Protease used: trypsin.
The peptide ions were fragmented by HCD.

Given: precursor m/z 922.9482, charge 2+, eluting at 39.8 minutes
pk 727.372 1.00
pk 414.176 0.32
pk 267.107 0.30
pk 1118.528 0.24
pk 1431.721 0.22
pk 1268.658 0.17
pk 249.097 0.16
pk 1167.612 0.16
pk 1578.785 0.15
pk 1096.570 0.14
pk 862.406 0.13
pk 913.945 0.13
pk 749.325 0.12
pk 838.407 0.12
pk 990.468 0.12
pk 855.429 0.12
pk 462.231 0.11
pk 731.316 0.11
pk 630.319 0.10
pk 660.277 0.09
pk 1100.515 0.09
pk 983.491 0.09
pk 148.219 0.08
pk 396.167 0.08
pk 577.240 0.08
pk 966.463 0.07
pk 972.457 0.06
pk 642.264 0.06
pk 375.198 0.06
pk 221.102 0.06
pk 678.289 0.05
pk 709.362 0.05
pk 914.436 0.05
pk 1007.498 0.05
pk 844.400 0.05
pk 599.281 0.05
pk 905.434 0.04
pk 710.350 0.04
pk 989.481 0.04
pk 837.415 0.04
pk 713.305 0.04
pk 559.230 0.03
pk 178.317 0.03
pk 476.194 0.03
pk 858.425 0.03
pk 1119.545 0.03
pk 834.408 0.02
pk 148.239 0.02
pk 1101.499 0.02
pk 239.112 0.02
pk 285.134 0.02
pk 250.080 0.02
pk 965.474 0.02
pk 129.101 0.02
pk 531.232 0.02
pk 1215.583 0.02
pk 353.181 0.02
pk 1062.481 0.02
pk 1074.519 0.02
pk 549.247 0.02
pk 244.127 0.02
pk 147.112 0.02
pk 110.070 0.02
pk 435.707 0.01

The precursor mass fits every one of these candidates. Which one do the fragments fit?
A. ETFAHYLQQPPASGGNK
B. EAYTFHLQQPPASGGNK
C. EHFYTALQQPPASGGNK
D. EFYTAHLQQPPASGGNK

C - EHFYTALQQPPASGGNK.

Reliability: confident, 99%
Labelled peaks: immonium H at 110.070, y1-H2O at 129.101, y1 at 147.112, a2 at 239.112, y2-NH3 at 244.127, b2-H2O at 249.097, b2 at 267.107, int HF at 285.134, int PPAS at 353.181, y4 at 375.198, b3-H2O at 396.167, b3 at 414.176, y5 at 462.231, a4 at 549.247, b4-H2O at 559.230, b4 at 577.240, b10-H2O++ at 599.281, y7 at 630.319, b5-H2O at 660.277, b5 at 678.289, y8-H2O at 709.362, y8-NH3 at 710.350, y8 at 727.372, b6-H2O at 731.316, b6 at 749.325, a7 at 834.408, y9-H2O at 837.415, y9-NH3 at 838.407, b7-H2O at 844.400, y9 at 855.429, y16++ at 858.425, b7 at 862.406, prec-H2O++ at 913.945, prec-NH3++ at 914.436, y10-H2O at 965.474, y10-NH3 at 966.463, b8-H2O at 972.457, y10 at 983.491, b8 at 990.468, y11 at 1096.570, b9-H2O at 1100.515, b9-NH3 at 1101.499, b9 at 1118.528, y12 at 1167.612, b10 at 1215.583, y13 at 1268.658, y14 at 1431.721, y15 at 1578.785